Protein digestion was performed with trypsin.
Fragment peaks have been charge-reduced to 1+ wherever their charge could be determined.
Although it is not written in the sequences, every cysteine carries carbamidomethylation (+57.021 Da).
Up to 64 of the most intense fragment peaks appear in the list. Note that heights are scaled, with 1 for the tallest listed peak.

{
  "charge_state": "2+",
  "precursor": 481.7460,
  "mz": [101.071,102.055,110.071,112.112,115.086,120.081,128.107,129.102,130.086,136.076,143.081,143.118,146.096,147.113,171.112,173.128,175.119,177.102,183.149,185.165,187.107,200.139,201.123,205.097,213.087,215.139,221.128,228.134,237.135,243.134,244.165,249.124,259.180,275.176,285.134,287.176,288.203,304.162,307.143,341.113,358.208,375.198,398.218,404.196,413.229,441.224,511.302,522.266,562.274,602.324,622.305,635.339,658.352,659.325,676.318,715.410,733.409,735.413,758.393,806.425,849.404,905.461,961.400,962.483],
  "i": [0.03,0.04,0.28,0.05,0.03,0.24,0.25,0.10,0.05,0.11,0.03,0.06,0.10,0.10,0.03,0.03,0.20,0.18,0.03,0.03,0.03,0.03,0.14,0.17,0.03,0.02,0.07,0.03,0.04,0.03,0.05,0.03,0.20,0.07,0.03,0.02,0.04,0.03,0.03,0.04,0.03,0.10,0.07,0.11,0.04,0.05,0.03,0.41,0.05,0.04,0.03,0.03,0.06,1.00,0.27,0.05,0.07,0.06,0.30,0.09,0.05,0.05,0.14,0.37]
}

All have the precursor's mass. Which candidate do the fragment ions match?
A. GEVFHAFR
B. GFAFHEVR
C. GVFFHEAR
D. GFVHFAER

The answer is D, GFVHFAER.

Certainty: 99%
Peaks accounted for:
102.06	imm(E)
110.07	imm(H)
120.08	imm(F)
175.12	y1
177.10	a2
205.10	b2
237.14	int(VH)
285.13	int(HF)
304.16	b3
375.20	y3
413.23	a4
441.22	b4
522.27	y4
659.33	b6
758.39	y6
905.46	y7
962.48	prec